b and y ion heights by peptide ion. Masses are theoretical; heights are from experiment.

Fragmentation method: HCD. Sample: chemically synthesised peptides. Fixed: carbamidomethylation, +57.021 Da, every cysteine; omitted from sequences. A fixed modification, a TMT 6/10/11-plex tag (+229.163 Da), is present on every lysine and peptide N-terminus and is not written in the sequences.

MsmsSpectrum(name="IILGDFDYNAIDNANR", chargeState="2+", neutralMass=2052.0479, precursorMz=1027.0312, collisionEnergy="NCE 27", mz=np.array([474.242,343.254,456.338,741.471,569.422,1003.566,1050.496,1312.592,175.119,1579.821,589.269,1484.640,626.444,1597.724,1710.808,773.390,887.433,888.539,289.162,360.199,702.353,1165.523,1166.630,1280.672,1464.794,855.908,1351.710,1427.619]), y=np.array([100,69,57,50,47,39,35,18,12,12,10,10,9,7,6,5,5,5,4,4,4,3,3,3,3,2,2,2]), ion=["y(4)","b(1)","b(2)","b(5)","b(3)","b(7)","y(9)","y(11)","y(1)","b(12)","y(5)","y(13)","b(4)","y(14)","y(15)","y(7)","y(8)","b(6)","y(2)","y(3)","y(6)","y(10)","b(8)","b(9)","b(11)","y(15)++","b(10)","y(12)"])

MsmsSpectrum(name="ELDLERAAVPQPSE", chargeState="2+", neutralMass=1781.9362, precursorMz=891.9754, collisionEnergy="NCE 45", mz=np.array([587.324,332.145,235.092,359.213,700.408,829.450,472.297,564.317,528.798,1196.627,148.060,985.552,557.257,613.851,954.500,1127.626,1424.738,656.325,662.377,726.406,1056.589,1226.694]), y=np.array([100,72,54,52,33,27,19,19,13,9,8,7,6,6,6,6,4,3,3,3,3,2]), ion=["b(3)","y(3)","y(2)","b(1)","b(4)","b(5)","b(2)","b(8)++","b(7)++","y(11)","y(1)","b(6)","y(5)","b(9)++","y(9)","b(8)","y(13)","y(6)","b(10)++","b(11)++","b(7)","b(9)"])

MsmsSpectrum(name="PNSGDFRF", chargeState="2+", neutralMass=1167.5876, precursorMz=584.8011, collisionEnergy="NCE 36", mz=np.array([700.346,469.256,322.187,585.319,847.415,502.262,166.086,441.266,528.298,728.336,842.379]), y=np.array([100,67,36,31,6,5,4,4,2,2,2]), ion=["b(5)","y(3)","y(2)","b(4)","b(6)","b(7)++","y(1)","b(2)","b(3)","y(6)","y(7)"])

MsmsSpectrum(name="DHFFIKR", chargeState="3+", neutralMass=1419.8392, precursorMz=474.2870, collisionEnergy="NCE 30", mz=np.array([538.832,345.197,623.871,175.119,482.256,315.166,629.324,388.700,470.303,776.393,241.632,889.477,396.768,792.529,939.598,266.692,323.234,445.242,532.377]), y=np.array([100,49,37,30,27,15,12,8,6,6,4,3,2,2,2,1,1,1,1]), ion=["y(6)++","b(1)","b(6)++","y(1)","b(2)","b(3)++","b(3)","b(4)++","y(5)++","b(4)","b(2)++","b(5)","y(4)++","y(4)","y(5)","y(2)++","y(3)++","b(5)++","y(2)"])

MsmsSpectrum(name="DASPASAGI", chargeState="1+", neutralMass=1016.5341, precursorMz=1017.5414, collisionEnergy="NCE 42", mz=np.array([345.197,416.234,503.266,671.356,189.123,758.388,600.319,515.282,132.102,260.160,829.425]), y=np.array([100,53,49,12,7,6,5,2,1,1,1]), ion=["b(1)","b(2)","b(3)","b(5)","y(2)","b(6)","b(4)","y(6)","y(1)","y(3)","b(7)"])

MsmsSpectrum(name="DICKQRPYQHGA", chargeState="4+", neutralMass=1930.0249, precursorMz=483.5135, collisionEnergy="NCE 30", mz=np.array([549.973,595.659,147.076,507.287,478.738,488.289,284.135,420.581,529.619,345.197,672.310,824.456,458.281,552.318,614.666,336.659]), y=np.array([100,36,18,10,7,7,6,6,5,4,3,3,2,2,2,1]), ion=["b(9)+++","b(10)+++","y(2)","b(8)+++","y(8)++","b(4)++","y(3)","b(6)+++","y(11)+++","b(1)","y(6)","b(9)++","b(2)","b(5)++","b(11)+++","y(6)++"])

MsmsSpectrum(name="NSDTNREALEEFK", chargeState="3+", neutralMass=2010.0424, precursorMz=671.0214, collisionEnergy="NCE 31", mz=np.array([733.396,546.272,652.387,680.339,523.344,781.429,744.860,376.276,459.236,523.757,834.426,965.551,894.513,1094.593,818.394,344.213,647.320,615.817,559.275,625.851,431.245,761.363,790.910,682.872,262.176,1359.670]), y=np.array([100,56,26,26,24,21,19,16,14,11,11,11,10,10,8,7,7,6,5,5,4,4,4,3,2,1]), ion=["y(10)++","b(3)","y(3)","b(10)++","y(2)","y(4)","b(11)++","y(1)","b(6)++","b(7)++","y(12)++","y(6)","y(5)","y(7)","b(12)++","b(1)","b(4)","b(9)++","b(8)++","y(8)++","b(2)","b(5)","y(11)++","y(9)++","y(2)++","b(10)"])